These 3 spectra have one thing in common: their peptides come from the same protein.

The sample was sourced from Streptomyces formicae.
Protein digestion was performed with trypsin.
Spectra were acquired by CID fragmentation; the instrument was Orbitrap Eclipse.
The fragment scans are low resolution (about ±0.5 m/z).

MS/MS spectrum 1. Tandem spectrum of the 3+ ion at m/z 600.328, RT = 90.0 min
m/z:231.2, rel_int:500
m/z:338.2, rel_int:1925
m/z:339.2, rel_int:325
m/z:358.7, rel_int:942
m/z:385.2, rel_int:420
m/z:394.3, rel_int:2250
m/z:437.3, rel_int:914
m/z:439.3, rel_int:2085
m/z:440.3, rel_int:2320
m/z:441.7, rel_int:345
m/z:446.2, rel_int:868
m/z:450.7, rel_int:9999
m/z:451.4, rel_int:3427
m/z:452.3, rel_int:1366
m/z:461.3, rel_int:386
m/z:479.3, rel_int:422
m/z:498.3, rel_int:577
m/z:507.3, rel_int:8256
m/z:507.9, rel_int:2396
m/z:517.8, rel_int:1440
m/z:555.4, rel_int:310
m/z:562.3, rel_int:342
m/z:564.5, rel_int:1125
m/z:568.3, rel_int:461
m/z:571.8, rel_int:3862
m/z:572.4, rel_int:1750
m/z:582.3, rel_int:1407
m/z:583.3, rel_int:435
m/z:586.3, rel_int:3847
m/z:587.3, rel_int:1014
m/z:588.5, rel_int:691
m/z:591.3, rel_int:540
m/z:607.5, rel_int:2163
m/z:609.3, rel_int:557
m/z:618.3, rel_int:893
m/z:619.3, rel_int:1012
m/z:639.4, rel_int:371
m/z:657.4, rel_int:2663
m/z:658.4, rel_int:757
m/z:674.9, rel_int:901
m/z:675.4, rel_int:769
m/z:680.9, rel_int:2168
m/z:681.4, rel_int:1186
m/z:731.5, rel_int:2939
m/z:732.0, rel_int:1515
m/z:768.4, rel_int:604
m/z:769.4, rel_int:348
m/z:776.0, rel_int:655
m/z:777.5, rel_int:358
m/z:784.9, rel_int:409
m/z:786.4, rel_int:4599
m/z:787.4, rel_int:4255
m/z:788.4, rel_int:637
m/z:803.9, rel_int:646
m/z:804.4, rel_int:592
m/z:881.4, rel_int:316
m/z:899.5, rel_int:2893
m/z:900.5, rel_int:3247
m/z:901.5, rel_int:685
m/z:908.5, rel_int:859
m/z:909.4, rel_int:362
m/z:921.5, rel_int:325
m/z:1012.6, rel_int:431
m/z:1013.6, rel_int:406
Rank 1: (+304.21)-AGEGPALIEAFTYR [secure, 99%]
Labelled peaks: 338.2 -> y_2, 358.7 -> b_5 2+, 439.3 -> y_3, 450.7 -> b_7 2+ or y_7 2+, 507.3 -> b_8 2+ or y_8 2+, 562.3 -> b_3, 568.3 -> y_4-H2O, 571.8 -> b_9 2+, 582.3 -> y_10-NH3 2+ or y_10-H2O 2+, 586.3 -> y_4, 587.3 -> y_4 isotope, 607.5 -> b_10 2+, 619.3 -> b_4 or y_11 2+, 639.4 -> y_5-H2O, 657.4 -> y_5, 658.4 -> y_5 isotope, 674.9 -> y_12-H2O 2+, 680.9 -> b_11 2+, 731.5 -> b_12 2+, 768.4 -> y_6-H2O, 786.4 -> y_6, 899.5 -> y_7, 900.5 -> b_7, 901.5 -> b_7 isotope, 1012.6 -> y_8

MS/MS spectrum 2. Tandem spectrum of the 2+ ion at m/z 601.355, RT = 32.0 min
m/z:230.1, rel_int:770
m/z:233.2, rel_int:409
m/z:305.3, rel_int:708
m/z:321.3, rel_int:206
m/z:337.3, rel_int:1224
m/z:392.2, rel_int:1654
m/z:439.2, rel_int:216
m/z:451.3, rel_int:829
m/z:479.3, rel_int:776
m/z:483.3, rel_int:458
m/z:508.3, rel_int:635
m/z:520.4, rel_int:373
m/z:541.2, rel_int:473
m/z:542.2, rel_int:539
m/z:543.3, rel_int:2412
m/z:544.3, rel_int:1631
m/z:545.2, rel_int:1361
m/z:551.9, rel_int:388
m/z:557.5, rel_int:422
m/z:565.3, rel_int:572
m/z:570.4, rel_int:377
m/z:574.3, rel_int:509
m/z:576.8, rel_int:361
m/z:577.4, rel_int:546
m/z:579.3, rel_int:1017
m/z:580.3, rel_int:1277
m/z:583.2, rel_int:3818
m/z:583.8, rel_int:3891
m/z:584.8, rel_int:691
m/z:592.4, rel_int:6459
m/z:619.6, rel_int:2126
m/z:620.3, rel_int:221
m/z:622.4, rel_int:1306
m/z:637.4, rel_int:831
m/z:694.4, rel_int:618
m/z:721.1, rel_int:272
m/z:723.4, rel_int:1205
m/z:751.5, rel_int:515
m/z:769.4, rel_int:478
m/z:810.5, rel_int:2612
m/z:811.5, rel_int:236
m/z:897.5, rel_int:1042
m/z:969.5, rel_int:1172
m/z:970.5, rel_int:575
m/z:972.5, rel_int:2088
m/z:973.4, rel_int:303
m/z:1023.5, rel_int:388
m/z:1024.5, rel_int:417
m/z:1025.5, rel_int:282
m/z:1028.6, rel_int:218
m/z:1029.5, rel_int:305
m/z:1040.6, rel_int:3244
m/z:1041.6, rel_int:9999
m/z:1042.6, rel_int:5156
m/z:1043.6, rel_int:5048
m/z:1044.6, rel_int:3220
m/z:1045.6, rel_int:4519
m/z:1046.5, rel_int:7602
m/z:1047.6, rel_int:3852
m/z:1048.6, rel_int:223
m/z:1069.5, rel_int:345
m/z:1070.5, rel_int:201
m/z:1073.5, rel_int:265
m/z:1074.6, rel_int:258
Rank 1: (+304.21)-SSTGGGK(+304.21) [secure, 99%]
Labelled peaks: 392.2 -> b_1, 451.3 -> y_1 or a_2, 479.3 -> b_2, 508.3 -> y_2, 565.3 -> y_3, 580.3 -> b_3, 592.4 -> precursor-H2O 2+, 622.4 -> y_4, 637.4 -> b_4, 694.4 -> b_5, 723.4 -> y_5, 751.5 -> b_6, 810.5 -> y_6, 811.5 -> y_6 isotope

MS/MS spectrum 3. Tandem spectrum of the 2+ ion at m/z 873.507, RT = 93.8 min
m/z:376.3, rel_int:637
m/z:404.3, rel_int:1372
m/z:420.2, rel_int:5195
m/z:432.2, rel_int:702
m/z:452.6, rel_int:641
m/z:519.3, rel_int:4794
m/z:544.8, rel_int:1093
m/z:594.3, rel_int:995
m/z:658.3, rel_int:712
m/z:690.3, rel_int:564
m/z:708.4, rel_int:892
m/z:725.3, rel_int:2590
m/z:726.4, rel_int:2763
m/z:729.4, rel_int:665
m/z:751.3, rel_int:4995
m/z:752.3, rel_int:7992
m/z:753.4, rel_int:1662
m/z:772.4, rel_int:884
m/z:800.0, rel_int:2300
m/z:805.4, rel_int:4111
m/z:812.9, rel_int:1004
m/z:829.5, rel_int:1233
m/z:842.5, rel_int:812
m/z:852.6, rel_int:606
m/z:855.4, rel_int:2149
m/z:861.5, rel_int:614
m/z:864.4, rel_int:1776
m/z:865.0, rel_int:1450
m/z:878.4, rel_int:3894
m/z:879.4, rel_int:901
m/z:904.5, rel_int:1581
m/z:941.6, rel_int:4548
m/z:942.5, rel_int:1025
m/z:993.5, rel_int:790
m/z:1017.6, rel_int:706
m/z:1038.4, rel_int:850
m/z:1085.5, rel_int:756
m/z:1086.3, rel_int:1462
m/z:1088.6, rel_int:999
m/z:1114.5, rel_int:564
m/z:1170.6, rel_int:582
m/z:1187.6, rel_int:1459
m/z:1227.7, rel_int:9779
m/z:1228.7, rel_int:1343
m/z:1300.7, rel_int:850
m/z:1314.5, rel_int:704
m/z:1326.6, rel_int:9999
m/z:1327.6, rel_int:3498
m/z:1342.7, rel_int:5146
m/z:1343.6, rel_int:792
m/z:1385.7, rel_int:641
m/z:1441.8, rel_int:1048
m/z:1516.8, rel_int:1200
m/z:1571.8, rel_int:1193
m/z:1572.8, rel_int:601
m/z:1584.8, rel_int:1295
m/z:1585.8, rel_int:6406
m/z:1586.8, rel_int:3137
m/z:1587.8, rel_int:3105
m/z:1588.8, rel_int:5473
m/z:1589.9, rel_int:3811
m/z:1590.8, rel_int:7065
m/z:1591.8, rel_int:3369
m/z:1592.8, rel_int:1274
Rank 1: (+304.21)-VDGNDVLAVLAVTR [secure, 99%]
Labelled peaks: 376.3 -> a_1, 404.3 -> b_1, 519.3 -> b_2, 658.3 -> y_6, 690.3 -> b_4, 729.4 -> y_7, 805.4 -> b_5, 842.5 -> y_8, 864.4 -> precursor-H2O 2+, 904.5 -> b_6, 941.6 -> y_9, 942.5 -> y_9 isotope, 1017.6 -> b_7, 1088.6 -> b_8, 1187.6 -> b_9, 1227.7 -> y_12, 1228.7 -> y_12 isotope, 1300.7 -> b_10, 1342.7 -> y_13, 1343.6 -> y_13 isotope, 1571.8 -> b_13, 1572.8 -> b_13 isotope

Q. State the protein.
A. Pyruvate dehydrogenase E1 component alpha subunit (KY5_4133, A0A291QBR9).

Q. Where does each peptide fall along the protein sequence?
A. SSTGGGK (14-20), VDGNDVLAVLAVTR (251-264), AGEGPALIEAFTYR (272-285).

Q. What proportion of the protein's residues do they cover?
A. 9% of the protein: 35 of 392 residues.